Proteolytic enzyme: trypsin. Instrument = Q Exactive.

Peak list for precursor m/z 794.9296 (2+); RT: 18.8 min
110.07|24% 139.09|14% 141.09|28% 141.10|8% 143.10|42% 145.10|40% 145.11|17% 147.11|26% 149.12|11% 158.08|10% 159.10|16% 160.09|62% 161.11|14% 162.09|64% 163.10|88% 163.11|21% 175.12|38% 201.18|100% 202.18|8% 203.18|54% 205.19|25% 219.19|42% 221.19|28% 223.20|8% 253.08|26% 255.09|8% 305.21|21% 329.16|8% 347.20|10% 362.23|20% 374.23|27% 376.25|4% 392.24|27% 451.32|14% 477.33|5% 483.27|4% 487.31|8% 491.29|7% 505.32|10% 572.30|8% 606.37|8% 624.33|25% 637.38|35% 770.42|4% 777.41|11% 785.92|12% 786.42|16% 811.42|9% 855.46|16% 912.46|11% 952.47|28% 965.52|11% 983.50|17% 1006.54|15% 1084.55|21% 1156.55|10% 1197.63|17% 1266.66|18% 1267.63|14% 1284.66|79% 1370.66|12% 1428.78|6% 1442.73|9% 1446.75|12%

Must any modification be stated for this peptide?
Yes, this peptide has an iTRAQ 8-plex tag on the N-terminus.

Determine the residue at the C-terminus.
Arginine, i.e. R.

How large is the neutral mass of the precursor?
Take the m/z, subtract 1.00728, multiply what remains by 2, and you get 1587.845 Da.

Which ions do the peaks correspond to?
  175.12 y(1) +R
  347.20 y(3) +TA
  811.42 y(8)
  912.46 y(9) +T
  983.50 y(10) +A
  1084.55 y(11) +T
  1197.63 y(12) +L
  392.24 b(1) +(+304.21)-S
  505.32 b(2) +L
  606.37 b(3) +T
  1006.54 b(8)
  572.30 b(9) 2+ +H
  487.31 b(2)-H2O
  477.33 a(2)
  786.42 prec-NH3 2+
  110.07 imm. H
  305.21 tag ion

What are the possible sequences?
(+304.21)-SLTATGGNHVTAR
Confidence in the match: 0.90

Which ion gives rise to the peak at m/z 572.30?
The annotation at m/z 572.30 is b(9) 2+, which stands for the first 9 residues (SLTATGGNH), charge 2+.